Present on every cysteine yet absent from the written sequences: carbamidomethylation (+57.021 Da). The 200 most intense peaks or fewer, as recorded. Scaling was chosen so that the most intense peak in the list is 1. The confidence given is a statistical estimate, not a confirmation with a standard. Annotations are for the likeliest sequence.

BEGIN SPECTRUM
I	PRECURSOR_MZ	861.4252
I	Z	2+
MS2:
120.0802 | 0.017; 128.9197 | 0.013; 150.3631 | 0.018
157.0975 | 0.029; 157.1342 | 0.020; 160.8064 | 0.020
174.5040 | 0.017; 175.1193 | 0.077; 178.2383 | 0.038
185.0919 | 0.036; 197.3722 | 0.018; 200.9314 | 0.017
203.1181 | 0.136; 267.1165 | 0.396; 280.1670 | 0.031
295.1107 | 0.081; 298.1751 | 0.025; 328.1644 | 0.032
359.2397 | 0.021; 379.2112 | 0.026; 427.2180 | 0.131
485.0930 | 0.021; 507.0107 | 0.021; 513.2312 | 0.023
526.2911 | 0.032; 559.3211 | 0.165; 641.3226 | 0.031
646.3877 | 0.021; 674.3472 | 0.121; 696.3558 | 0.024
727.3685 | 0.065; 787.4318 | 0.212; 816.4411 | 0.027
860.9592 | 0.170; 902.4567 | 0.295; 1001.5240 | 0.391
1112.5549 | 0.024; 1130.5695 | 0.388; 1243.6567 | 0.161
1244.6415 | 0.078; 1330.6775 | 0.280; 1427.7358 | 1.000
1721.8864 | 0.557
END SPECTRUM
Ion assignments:
y1 +R: 175.1193
y3 +LA: 359.2397
y5 +AE: 559.3211
y6 +D: 674.3472
y7 +I: 787.4318
y8 +D: 902.4567
y9 +V: 1001.5240
y10 +E: 1130.5695
y11 +L: 1243.6567
y12 +S: 1330.6775
y13 +P: 1427.7358
b2 +M(ox)F: 295.1107
y10-H2O: 1112.5549
b3-CH4SO: 328.1644
a2: 267.1165
int. PS-CO: 157.0975
int. PS: 185.0919
int. PSL-H2O: 280.1670
int. PSL: 298.1751
int. PSLE: 427.2180
int. PSLEV: 526.2911
imm(F): 120.0802
Shortlist:
1. M(ox)FPSLEVDIDAELAR	99%
Modifications: oxidation on M1
Theoretical neutral mass: 1720.8342 Da
Error: +1.0 ppm
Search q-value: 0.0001
Observed mass: 1720.836 Da

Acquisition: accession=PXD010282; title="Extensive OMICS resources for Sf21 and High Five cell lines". Organisms in this study: Spodoptera frugiperda and Trichoplusia ni. Sample conditions: strain: High Five; material: cells; extract: tryptic peptides, high pH reversed-phase prefractionated; method: MaxQuant Andromeda peak list, HCD FTMS. Proteolysis: trypsin. Peaks come from MaxQuant's processed lists, in which most multiply charged fragments are given as 1+.